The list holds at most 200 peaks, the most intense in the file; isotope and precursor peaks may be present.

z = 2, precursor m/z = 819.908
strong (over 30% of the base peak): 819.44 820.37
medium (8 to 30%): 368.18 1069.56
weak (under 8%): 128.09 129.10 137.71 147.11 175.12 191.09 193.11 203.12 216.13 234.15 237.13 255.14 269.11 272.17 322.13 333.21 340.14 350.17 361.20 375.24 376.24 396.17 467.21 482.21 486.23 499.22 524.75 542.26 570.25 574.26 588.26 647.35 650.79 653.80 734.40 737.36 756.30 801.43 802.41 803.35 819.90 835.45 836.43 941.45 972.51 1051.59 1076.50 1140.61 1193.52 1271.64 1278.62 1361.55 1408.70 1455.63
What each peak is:
y1 147.11
y2 234.15
y3 333.21
y7 734.40
y8 835.45
y9 972.51
y10 1069.56
y11 1140.61
y12 1271.64
y13 1408.70
b3 368.18
b4 499.22
b5 570.25
b11 1193.52
b12(2+) 653.80
y1-H2O 129.10
y2-H2O 216.13
b3-H2O 350.17
b11-H2O(2+) 588.26
a2 203.12
a5 542.26
internal VH 237.13
internal HM 269.11
internal HMA 340.14
Best match: MVHMAPHTSSNIVSK
Assignment confidence: almost certain, 99%
PTMs: none
Monoisotopic mass: 1637.8018 Da
Bonds covered: 11 of 14
Stretches of unproven order: M1-V2, S9-N11

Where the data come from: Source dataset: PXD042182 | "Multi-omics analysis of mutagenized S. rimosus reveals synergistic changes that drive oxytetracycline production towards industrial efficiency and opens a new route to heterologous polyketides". Sample species: Streptomyces rimosus subsp. rimosus. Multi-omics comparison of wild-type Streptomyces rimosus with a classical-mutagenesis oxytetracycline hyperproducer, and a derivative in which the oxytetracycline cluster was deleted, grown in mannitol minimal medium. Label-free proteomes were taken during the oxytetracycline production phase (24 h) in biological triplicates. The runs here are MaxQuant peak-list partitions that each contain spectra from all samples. Experimental condition: material: cells. Proteins were proteolysed with trypsin. MS used: Q Exactive HF. Peaks come from MaxQuant's processed lists, in which most multiply charged fragments are given as 1+.